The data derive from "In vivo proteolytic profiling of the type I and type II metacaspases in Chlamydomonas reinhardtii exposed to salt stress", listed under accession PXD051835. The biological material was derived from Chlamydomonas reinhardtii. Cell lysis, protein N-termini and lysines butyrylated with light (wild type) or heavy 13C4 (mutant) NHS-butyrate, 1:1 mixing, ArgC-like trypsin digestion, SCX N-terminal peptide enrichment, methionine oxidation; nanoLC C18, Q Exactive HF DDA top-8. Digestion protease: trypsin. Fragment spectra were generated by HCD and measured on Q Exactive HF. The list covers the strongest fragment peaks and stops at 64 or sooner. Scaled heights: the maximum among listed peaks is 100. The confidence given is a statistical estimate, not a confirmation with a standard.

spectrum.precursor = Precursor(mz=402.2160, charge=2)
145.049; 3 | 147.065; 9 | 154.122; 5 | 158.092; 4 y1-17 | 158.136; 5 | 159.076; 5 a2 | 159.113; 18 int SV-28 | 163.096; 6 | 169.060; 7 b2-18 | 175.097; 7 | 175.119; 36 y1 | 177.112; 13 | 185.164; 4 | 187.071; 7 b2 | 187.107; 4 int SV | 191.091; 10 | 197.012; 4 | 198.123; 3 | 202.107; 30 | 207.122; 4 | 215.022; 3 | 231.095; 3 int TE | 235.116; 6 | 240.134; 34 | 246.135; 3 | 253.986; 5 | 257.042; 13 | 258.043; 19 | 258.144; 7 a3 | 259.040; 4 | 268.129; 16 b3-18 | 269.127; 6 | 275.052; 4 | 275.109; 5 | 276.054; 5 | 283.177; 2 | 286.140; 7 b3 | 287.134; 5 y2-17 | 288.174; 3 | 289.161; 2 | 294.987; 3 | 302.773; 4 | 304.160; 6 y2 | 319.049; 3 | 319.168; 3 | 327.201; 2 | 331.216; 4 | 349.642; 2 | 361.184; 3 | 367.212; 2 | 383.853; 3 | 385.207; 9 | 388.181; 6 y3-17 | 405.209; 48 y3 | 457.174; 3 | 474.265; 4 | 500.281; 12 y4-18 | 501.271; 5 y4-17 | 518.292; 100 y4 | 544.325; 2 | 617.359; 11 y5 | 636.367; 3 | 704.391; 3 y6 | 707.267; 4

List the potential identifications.
(ac)-GSVLTER
Reliability: 99%

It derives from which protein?
Flagellar associated protein (CHLRE_10g454700v5, A0A2K3DBF1), residues 2 to 8.